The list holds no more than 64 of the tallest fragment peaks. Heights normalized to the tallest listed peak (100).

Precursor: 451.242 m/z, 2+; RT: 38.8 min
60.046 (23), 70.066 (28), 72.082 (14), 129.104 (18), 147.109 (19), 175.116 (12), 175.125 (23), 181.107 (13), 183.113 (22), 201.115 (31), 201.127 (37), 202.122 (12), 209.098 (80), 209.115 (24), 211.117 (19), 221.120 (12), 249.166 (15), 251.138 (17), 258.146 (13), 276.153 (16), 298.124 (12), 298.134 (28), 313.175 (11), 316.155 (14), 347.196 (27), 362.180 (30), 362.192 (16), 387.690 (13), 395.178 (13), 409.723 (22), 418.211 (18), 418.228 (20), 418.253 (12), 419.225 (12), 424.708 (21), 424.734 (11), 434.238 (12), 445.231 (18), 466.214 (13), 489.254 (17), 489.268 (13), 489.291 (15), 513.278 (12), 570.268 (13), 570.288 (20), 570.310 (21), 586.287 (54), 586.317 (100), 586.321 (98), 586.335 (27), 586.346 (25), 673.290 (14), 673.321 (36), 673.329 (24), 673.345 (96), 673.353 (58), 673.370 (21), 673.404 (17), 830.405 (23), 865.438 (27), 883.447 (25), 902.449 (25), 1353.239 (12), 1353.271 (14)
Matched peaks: 60.05 imm S | 70.07 imm P | 72.08 imm V | 129.10 y1-H2O | 147.11 y1 | 201.13 a2 | 258.15 y2-H2O | 276.15 y2 | 298.13 b3-H2O | 316.16 b3 | 347.20 y3 | 395.18 b4-H2O | 418.23 y4 | 419.23 y4 13C | 466.21 b5-H2O | 489.27 y5 | 586.32 y6 | 673.35 y7
Peptide: EVSPAAAEK (prob. 99%)
Molecular formula: C38H64N10O15; Theoretical neutral mass: 900.4553 Da; Explained intensity: 29%; Bonds covered: 7 of 8; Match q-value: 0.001; Protein match: NH(3)-dependent NAD(+) synthetase (nadE, A5VI81); Neutral mass: 900.469 Da; Residues whose order the peaks leave open: E1-V2

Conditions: Experimental condition: organism: Lactobacillus reuteri; strain: ATCC 23272; material: cell pellet; time: 60 h growth; medium: MRS broth, anaerobic. The sample was digested using trypsin. Note that the instrument was TripleTOF 5600.